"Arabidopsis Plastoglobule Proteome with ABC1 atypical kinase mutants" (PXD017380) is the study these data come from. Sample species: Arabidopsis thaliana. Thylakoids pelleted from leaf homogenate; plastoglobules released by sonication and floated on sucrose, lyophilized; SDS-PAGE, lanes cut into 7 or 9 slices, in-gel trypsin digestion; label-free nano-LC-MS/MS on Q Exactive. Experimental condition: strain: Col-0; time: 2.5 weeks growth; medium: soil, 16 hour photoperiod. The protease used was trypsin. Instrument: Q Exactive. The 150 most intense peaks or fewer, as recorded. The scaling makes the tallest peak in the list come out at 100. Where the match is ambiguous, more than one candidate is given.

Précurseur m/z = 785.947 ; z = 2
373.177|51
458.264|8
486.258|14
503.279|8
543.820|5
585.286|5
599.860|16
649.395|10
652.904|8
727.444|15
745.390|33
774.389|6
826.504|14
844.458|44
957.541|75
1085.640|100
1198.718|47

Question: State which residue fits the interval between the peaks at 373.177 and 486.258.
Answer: Observed difference: 113.081. Matching residue: leucine or isoleucine (L/I). Residue mass: 113.084.

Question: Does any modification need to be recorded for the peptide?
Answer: None to report.

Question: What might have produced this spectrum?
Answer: SGEVIKIVNQELGGK (99%)

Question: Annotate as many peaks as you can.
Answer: 373.177 b(4), 458.264 a(5), 486.258 b(5), 503.279 y(5), 599.860 y(11)++, 649.395 y(12)++, 727.444 b(7), 745.390 y(7), 826.504 b(8), 844.458 y(8), 957.541 y(9), 1085.640 y(10), 1198.718 y(11)

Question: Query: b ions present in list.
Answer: b4, b5, b7 and b8.

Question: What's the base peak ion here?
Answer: The identity of the m/z 1085.640 peak is y(10): the last 10 residues (KIVNQELGGK), charge 1+.

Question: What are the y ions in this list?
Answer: y5, y7, y8, y9, y10, y11 and y12.

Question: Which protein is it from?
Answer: Lactoylglutathione lyase GLX1 (GLX1, O65398), residues 230 to 244; it is shared, with other genes numbering 2.